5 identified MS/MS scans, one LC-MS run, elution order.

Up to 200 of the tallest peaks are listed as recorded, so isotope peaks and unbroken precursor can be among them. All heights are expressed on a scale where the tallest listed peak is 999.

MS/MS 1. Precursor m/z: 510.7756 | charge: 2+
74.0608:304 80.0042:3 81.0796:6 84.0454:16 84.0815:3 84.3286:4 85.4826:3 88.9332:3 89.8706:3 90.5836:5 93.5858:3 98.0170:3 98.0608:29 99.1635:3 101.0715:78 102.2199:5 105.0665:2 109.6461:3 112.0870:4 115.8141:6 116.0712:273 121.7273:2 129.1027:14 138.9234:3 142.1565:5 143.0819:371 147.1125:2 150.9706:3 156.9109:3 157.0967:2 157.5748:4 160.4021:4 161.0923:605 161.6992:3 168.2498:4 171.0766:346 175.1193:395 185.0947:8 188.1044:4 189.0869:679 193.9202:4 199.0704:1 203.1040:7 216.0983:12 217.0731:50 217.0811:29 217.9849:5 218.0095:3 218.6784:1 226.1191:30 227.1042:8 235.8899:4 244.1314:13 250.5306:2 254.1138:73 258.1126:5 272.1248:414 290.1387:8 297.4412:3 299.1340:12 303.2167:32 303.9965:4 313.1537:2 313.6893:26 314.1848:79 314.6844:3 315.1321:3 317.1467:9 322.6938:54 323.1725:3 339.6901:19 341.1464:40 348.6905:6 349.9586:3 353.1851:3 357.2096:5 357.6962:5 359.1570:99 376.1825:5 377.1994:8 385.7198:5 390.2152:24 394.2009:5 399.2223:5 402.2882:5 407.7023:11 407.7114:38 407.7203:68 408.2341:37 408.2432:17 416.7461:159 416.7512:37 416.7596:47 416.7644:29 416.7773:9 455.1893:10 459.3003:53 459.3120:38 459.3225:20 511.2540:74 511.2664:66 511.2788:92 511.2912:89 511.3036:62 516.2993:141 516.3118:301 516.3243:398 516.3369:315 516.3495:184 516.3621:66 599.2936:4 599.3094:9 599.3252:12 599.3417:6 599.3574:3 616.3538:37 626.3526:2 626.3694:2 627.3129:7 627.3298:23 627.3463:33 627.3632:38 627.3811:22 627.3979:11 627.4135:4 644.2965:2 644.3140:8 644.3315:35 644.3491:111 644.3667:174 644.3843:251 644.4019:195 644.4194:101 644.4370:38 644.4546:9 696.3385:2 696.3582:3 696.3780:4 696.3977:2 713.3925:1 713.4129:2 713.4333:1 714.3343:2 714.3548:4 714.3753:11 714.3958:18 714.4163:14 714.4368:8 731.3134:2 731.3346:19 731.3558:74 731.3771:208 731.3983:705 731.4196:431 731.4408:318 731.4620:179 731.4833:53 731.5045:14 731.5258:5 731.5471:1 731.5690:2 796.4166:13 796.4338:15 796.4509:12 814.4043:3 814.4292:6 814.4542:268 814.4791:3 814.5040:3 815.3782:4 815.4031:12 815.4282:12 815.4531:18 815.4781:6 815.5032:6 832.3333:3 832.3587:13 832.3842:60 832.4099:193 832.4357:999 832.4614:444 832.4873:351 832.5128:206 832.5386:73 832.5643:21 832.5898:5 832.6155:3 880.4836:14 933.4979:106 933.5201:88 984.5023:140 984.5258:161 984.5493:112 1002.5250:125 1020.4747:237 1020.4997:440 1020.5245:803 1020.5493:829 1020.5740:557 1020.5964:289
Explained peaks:
| m/z | ion |
|---|---|
| 175.1193 | y1 |
| 303.2167 | y2 |
| 402.2882 | y3 |
| 459.3003 | y4 |
| 516.3243 | y5 |
| 644.3843 | y6 |
| 322.6938 | y6 2+ |
| 731.4196 | y7 |
| 832.4614 | y8 |
| 933.5201 | y9 |
| 189.0869 | b2 |
| 290.1387 | b3 |
| 627.3632 | y6-NH3 |
| 314.1848 | y6-NH3 2+ |
| 713.4129 | y7-H2O |
| 714.3958 | y7-NH3 |
| 357.2096 | y7-H2O 2+ |
| 357.6962 | y7-NH3 2+ |
| 814.4542 | y8-H2O |
| 815.4282 | y8-NH3 |
| 171.0766 | b2-H2O |
| 272.1248 | b3-H2O |
| 359.1570 | b4-H2O |
| 161.0923 | a2 |
| 1020.5493 | prec |
| 299.1340 | internal-TSQ-H2O |
| 317.1467 | internal-TSQ |
| 74.0608 | Imm-T |
| 84.0454 | Imm-Q-NH3 |
| 84.0815 | Imm-K-NH3 |
| 101.0715 | Imm-Q |
| 112.0870 | Imm-R-NH3 |
| 314.6844 | y6-NH3 2+ isotope |
Rank 1: STTSQGGVKR 99%
Calculated mass: 1019.5360 Da
Explained intensity: 36%
From protein: Negative elongation factor E (NELFE, P18615)

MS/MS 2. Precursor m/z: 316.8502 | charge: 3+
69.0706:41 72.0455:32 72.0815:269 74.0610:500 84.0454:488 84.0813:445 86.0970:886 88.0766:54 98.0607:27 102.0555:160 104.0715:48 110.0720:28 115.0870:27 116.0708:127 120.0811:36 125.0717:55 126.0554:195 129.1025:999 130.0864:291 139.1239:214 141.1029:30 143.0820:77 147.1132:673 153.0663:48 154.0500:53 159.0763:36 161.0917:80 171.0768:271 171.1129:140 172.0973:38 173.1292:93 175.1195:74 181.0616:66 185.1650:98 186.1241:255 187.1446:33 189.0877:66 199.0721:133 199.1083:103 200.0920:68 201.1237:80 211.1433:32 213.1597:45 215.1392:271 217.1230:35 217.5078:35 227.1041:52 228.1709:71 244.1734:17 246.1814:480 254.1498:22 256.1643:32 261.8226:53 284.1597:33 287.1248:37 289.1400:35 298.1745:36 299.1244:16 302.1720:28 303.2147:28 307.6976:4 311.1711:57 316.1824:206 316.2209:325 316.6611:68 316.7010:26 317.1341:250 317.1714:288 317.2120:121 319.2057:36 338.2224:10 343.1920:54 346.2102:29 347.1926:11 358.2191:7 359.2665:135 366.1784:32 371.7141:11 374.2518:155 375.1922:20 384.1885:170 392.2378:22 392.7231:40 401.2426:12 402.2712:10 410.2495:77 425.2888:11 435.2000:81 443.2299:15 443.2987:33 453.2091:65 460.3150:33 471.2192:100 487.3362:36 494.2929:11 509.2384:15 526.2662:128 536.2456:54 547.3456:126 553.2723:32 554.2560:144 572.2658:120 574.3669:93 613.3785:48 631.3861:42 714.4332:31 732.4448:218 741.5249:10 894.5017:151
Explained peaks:
| m/z | ion |
|---|---|
| 147.1132 | y1 |
| 74.0610 | y1 2+ |
| 246.1814 | y2 |
| 359.2665 | y3 |
| 460.3150 | y4 |
| 547.3456 | y5 |
| 338.2224 | y6 2+ |
| 410.2495 | y8 2+ |
| 129.1025 | y1-H2O |
| 130.0864 | y1-NH3 |
| 228.1709 | y2-H2O |
| 358.2191 | y7-NH3 2+ |
| 401.2426 | y8-H2O 2+ |
| 199.0721 | b2-H2O |
| 384.1885 | b4-H2O |
| 471.2192 | b5-H2O |
| 572.2658 | b6-H2O |
| 102.0555 | a1 |
| 189.0877 | a2 |
| 311.1711 | prec-NH3 3+ |
| 284.1597 | internal-STI-H2O |
| 302.1720 | internal-STI |
| 72.0815 | Imm-V |
| 84.0454 | Imm-E-H2O |
| 84.0813 | Imm-K-NH3 |
| 86.0970 | Imm-L/I |
Rank 1: ESGKSTIVK 99%
Calculated mass: 947.5288 Da
Explained intensity: 51%
Likely co-fragmented peptide: ESTGSIAKR (3+, m/z 316.84): y1 175.1195, y2 303.2147, y3 374.2518, y4 487.3362, y5 574.3669, y6 631.3861

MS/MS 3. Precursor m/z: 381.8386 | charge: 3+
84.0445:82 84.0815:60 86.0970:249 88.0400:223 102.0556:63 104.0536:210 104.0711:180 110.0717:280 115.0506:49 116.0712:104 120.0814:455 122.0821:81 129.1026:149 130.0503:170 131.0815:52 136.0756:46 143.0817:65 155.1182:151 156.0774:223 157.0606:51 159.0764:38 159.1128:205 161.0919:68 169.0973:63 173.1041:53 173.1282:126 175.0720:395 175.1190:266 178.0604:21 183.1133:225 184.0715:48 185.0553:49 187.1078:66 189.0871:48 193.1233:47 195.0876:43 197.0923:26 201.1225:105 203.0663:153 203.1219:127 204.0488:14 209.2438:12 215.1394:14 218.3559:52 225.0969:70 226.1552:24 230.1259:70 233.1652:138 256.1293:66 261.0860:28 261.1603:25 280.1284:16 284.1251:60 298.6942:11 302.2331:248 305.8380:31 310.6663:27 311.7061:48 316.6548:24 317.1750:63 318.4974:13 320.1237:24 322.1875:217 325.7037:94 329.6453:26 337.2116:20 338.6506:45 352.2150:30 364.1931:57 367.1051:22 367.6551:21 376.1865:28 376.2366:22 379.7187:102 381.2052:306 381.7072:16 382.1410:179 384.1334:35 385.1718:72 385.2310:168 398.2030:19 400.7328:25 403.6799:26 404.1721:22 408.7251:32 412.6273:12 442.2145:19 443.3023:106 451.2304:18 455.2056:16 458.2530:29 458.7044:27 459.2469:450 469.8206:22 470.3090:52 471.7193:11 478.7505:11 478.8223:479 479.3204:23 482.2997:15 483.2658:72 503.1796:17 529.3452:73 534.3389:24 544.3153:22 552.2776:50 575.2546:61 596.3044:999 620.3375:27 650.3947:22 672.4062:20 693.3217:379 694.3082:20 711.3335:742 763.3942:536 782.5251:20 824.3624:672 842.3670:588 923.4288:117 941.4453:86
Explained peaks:
| m/z | ion |
|---|---|
| 175.1190 | y1 |
| 322.1875 | y2 |
| 459.2469 | y3 |
| 230.1259 | y3 2+ |
| 596.3044 | y4 |
| 711.3335 | y5 |
| 842.3670 | y6 |
| 941.4453 | y7 |
| 203.0663 | b2 |
| 693.3217 | y5-H2O |
| 694.3082 | y5-NH3 |
| 824.3624 | y6-H2O |
| 923.4288 | y7-H2O |
| 185.0553 | b2-H2O |
| 284.1251 | b3-H2O |
| 88.0400 | a1 |
| 175.0720 | a2 |
| 159.1128 | internal-SV-CO |
| 169.0973 | internal-SV-H2O |
| 187.1078 | internal-SV |
| 384.1334 | internal-MDH |
| 104.0536 | Imm-M |
| 110.0717 | Imm-H |
| 120.0814 | Imm-F |
Rank 1: DSVMDHHFR 99%
Calculated mass: 1142.4927 Da
Explained intensity: 50%
From protein: SERPINE1 mRNA-binding protein 1 (SERBP1, Q8NC51)

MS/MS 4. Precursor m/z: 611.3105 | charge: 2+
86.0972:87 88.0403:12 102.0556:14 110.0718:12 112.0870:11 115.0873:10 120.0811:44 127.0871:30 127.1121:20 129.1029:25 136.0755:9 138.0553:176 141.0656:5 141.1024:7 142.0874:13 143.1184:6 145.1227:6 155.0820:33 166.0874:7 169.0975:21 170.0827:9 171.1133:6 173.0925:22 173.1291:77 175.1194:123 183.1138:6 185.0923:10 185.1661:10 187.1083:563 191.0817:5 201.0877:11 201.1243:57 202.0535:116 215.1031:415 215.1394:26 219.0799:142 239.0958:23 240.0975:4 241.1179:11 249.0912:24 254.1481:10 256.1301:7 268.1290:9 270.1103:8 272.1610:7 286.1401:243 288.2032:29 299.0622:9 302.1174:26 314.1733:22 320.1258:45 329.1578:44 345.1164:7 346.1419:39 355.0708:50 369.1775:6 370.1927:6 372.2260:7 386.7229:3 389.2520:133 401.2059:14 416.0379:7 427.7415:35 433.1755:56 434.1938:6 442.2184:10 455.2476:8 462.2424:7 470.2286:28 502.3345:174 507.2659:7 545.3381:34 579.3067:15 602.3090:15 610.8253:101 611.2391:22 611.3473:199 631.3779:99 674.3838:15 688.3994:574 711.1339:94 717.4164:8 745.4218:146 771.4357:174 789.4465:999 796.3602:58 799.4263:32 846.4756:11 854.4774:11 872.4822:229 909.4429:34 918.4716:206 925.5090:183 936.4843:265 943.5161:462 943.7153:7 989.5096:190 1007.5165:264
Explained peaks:
| m/z | ion |
|---|---|
| 175.1194 | y1 |
| 288.2032 | y2 |
| 389.2520 | y3 |
| 502.3345 | y4 |
| 631.3779 | y5 |
| 688.3994 | y6 |
| 789.4465 | y7 |
| 936.4843 | y8 |
| 1007.5165 | y9 |
| 215.1031 | b2 |
| 286.1401 | b3 |
| 433.1755 | b4 |
| 372.2260 | y3-NH3 |
| 771.4357 | y7-H2O |
| 872.4822 | y8-CH4SO |
| 918.4716 | y8-H2O |
| 943.5161 | y9-CH4SO |
| 989.5096 | y9-H2O |
| 268.1290 | b3-H2O |
| 369.1775 | b4-CH4SO |
| 470.2286 | b5-CH4SO |
| 88.0403 | a1 |
| 187.1083 | a2 |
| 602.3090 | prec-H2O 2+ |
| 143.1184 | internal-VA-CO |
| 171.1133 | internal-VA |
| 215.1394 | internal-IT |
| 219.0799 | internal-AM[Oxidation] |
| 249.0912 | internal-M[Oxidation]T |
| 302.1174 | internal-AM[Oxidation]T-H2O |
| 320.1258 | internal-AM[Oxidation]T |
| 401.2059 | internal-TGEI |
| 86.0972 | Imm-L/I |
| 102.0556 | Imm-E |
| 112.0870 | Imm-R-NH3 |
Rank 1: DVAM[Oxidation]TGEITLR 99%
Calculated mass: 1220.6071 Da
Explained intensity: 74%
From protein: Lon protease homolog 2, peroxisomal (LONP2, Q86WA8)

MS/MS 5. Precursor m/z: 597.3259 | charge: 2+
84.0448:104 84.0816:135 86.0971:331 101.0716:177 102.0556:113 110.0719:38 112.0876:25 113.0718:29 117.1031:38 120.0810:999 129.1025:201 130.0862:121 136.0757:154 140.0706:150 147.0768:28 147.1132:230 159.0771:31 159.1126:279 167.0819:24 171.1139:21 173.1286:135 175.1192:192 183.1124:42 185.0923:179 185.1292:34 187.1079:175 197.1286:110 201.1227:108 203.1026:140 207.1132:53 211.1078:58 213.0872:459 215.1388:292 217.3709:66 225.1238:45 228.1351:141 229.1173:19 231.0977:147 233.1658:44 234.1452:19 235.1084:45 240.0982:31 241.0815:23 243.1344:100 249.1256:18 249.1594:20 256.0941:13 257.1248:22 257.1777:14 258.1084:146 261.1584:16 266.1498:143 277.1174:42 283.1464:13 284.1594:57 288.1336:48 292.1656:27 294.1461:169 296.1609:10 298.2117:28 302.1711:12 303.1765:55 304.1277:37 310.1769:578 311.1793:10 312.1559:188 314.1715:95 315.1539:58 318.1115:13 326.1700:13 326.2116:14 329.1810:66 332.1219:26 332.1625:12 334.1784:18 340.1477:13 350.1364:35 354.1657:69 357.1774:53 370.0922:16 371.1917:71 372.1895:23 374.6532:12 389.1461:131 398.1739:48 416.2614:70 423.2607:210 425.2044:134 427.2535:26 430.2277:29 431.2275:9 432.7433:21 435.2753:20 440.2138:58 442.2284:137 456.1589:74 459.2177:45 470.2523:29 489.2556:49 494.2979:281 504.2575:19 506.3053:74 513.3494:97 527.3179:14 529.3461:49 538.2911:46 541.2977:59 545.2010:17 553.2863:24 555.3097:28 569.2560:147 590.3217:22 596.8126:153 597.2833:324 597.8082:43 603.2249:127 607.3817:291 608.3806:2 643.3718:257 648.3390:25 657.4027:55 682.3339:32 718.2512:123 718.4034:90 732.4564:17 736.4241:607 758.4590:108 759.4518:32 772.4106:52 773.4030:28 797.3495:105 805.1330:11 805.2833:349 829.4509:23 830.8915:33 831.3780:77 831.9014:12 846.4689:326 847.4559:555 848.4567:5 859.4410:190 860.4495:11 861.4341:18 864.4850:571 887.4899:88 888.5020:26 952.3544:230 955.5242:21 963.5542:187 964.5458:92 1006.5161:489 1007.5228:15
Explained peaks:
| m/z | ion |
|---|---|
| 147.1132 | y1 |
| 310.1769 | y2 |
| 423.2607 | y3 |
| 494.2979 | y4 |
| 607.3817 | y5 |
| 736.4241 | y6 |
| 864.4850 | y7 |
| 432.7433 | y7 2+ |
| 963.5542 | y8 |
| 231.0977 | b2 |
| 129.1025 | y1-H2O |
| 130.0862 | y1-NH3 |
| 292.1656 | y2-H2O |
| 846.4689 | y7-H2O |
| 847.4559 | y7-NH3 |
| 213.0872 | b2-H2O |
| 312.1559 | b3-H2O |
| 440.2138 | b4-H2O |
| 569.2560 | b5-H2O |
| 102.0556 | a1 |
| 203.1026 | a2 |
| 302.1711 | a3 |
| 296.1609 | internal-ELA-H2O |
| 298.2117 | internal-LAI |
| 314.1715 | internal-ELA |
| 329.1810 | internal-TVQ |
| 357.1774 | internal-VQE |
| 371.1917 | internal-QEL |
| 427.2535 | internal-ELAI |
| 442.2284 | internal-QELA |
| 84.0448 | Imm-E-H2O |
| 84.0816 | Imm-K-NH3 |
| 86.0971 | Imm-L/I |
| 101.0716 | Imm-Q |
| 136.0757 | Imm-Y |
| 311.1793 | y2 isotope |
| 608.3806 | y5 isotope |
| 848.4567 | y7-NH3 isotope |
Rank 1: ETVQELAIYK 99%
Calculated mass: 1192.6340 Da
Explained intensity: 43%
From protein: UDP-glucose:glycoprotein glucosyltransferase 2 (UGGT2, Q9NYU1)
Likely co-fragmented peptide: GTFETQILQR (2+, m/z 596.82): b2 159.0771, y1 175.1192, y2 303.1765, y3 416.2614, y4 529.3461, y5 657.4027, y7 887.4899

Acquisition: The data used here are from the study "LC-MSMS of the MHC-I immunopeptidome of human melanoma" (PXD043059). Species: Homo sapiens. Recorded for this sample: extract: MHC class I immunoprecipitated peptides. Digestion enzyme: none used. Acquisition instrument: orbitrap.